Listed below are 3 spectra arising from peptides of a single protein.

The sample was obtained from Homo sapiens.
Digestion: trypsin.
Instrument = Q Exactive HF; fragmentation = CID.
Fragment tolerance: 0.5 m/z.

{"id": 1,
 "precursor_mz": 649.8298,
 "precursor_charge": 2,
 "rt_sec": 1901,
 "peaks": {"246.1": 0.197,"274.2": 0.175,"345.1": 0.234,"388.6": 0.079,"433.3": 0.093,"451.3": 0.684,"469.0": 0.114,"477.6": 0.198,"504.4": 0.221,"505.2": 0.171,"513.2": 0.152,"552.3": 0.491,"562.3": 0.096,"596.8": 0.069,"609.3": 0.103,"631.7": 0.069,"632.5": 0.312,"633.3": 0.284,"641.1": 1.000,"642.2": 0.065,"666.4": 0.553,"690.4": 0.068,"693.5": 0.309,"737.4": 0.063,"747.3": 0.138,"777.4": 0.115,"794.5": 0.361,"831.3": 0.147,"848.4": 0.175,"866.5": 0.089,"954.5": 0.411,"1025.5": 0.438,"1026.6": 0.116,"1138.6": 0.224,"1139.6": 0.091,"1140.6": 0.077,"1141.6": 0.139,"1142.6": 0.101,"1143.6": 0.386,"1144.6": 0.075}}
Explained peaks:
a2+ 246.1
b2+ 274.2
b3+ 345.1
y4-H2O++ 388.6
y1-H2O+ 433.3
y1+ 451.3
y5++ 477.6
y6-H2O++ 504.4
y6++ 513.2
y2+ 552.3
prec-H2O++ 641.1
y3+ 666.4
b6+ 747.3
y4-NH3+ 777.4
y4+ 794.5
b7-NH3+ 831.3
b7+ 848.4
y5+ 954.5
y6+ 1025.5
y6+ 13C 1026.6
y7+ 1138.6
y7+ 13C 1139.6
Putative peptide: C[Carbamidomethyl]IAC[Carbamidomethyl]QNTK[TMTpro] (high, 99%)

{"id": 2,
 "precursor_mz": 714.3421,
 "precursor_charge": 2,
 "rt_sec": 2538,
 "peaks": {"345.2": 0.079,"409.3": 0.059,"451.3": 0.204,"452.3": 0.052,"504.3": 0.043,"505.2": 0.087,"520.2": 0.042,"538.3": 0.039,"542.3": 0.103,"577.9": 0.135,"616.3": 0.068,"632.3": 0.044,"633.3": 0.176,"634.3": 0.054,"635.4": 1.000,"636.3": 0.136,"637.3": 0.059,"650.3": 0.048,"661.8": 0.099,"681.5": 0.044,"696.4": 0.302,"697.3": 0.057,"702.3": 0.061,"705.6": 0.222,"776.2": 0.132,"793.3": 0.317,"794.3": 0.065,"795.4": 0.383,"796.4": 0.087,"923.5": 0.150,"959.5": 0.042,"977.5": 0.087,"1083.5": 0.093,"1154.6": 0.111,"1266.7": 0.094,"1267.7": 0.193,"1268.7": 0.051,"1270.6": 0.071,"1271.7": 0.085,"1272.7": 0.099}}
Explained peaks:
b3+ 345.2
y1+ 451.3
y1+ 13C 452.3
b4+ 505.2
y2+ 538.3
y6++ 542.3
y7++ 577.9
b5-NH3+ 616.3
b5+ 633.3
y3+ 635.4
y3+ 13C 636.3
prec-H2O++ 705.6
b6-NH3+ 776.2
b6+ 793.3
b6+ 13C 794.3
y4+ 795.4
y4+ 13C 796.4
y5+ 923.5
b8-H2O+ 959.5
b8+ 977.5
y6+ 1083.5
y7+ 1154.6
y8+ 1267.7
y8+ 13C 1268.7
Putative peptide: C[Carbamidomethyl]IAC[Carbamidomethyl]QC[Carbamidomethyl]PSK[TMTpro] (high, 99%)

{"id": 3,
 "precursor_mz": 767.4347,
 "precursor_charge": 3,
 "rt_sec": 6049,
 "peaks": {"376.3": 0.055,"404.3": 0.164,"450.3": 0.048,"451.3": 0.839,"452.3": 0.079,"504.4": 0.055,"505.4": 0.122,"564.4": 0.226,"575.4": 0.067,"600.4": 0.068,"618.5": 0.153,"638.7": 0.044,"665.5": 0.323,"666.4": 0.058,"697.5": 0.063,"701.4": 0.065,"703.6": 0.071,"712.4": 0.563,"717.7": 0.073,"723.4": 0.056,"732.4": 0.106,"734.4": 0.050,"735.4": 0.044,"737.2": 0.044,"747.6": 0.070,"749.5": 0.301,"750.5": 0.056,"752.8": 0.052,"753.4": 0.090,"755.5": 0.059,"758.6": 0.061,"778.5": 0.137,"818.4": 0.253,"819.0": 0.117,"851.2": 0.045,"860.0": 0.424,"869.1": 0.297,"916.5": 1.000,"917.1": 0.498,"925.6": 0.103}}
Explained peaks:
y1+ 451.3
y1+ 13C 452.3
y2+ 564.4
b3-H2O+ 600.4
b3+ 618.5
y3+ 665.5
y3+ 13C 666.4
b10++ 712.4
b4+ 732.4
y10++ 734.4
y4+ 778.5
b12++ 818.4
b13-H2O++ 860.0
b13++ 869.1
b14-H2O++ 916.5
b14++ or y14-H2O++ 925.6
Putative peptide: [TMTpro]-QGQNTNNSQFVITLK[TMTpro] (high, 99%)

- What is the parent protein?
  E3 SUMO-protein ligase RanBP2 (RANBP2, P49792).